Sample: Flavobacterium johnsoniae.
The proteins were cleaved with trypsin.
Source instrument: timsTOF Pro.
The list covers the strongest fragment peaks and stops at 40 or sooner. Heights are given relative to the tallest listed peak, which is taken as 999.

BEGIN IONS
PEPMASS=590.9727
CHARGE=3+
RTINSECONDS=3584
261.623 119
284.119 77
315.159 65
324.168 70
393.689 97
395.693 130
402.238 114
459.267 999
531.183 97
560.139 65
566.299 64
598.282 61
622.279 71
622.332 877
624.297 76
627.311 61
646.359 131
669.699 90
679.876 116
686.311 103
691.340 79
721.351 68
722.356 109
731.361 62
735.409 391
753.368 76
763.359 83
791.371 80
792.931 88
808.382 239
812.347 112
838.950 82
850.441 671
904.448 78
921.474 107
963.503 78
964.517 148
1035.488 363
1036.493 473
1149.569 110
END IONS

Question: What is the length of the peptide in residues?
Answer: Number of residues: 15.

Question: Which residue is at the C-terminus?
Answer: R (arginine).

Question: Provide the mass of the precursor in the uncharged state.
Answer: In daltons, 1769.896, from (m/z − 1.00728) × 3.

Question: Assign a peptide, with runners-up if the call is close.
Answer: YKTDNVSLDIYGLNR
Assignment confidence: 0.99
Lower-ranked matches: -

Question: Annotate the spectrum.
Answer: {"y4": 459.27, "y5": 622.33, "y7": 850.44, "b9": 1036.49, "y6": 735.41, "b7": 808.38, "b7-H2O^2+": 395.69, "b10": 1149.57, "b8": 921.47, "b8-NH3": 904.45, "b5": 622.28, "b6": 721.35, "y13-H2O^2+": 731.36}

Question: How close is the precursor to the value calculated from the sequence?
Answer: Theoretical m/z 590.9722; mass error +0.8 ppm.

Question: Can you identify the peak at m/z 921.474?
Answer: The peak at m/z 921.474 is assigned to b8, which represents the first 8 residues (YKTDNVSL), charge 1+.

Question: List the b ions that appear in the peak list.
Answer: b5, b6, b7, b8, b9 and b10.